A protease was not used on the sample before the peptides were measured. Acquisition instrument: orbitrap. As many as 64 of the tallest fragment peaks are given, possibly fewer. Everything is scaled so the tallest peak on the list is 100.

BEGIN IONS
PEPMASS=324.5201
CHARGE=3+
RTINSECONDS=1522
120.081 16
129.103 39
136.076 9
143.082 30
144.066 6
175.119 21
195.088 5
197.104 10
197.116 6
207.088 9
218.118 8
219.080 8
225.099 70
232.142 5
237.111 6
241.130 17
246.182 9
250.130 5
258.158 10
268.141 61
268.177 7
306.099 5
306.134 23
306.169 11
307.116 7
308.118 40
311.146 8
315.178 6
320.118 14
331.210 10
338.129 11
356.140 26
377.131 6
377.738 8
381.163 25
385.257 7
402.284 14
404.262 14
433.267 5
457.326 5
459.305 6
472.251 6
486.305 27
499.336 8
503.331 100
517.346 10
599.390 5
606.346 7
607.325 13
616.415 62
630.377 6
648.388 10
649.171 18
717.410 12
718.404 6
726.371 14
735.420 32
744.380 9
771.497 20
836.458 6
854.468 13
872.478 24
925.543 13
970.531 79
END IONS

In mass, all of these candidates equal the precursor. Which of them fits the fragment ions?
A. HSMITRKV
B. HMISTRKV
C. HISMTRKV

HSMITRKV, labeled A. Per candidate, the matched b and y ions number 8 for A, 5 for B and 5 for C.

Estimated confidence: firm
Annotation: {"197.104": "a2", "207.088": "b2-H2O", "225.099": "b2", "246.182": "y2", "338.129": "b3-H2O", "356.140": "b3", "385.257": "y3-NH3", "402.284": "y3", "486.305": "y4-NH3", "499.336": "int. ITRK", "503.331": "y4", "599.390": "y5-NH3", "616.415": "y5", "726.371": "b6", "836.458": "b7-H2O", "854.468": "b7"}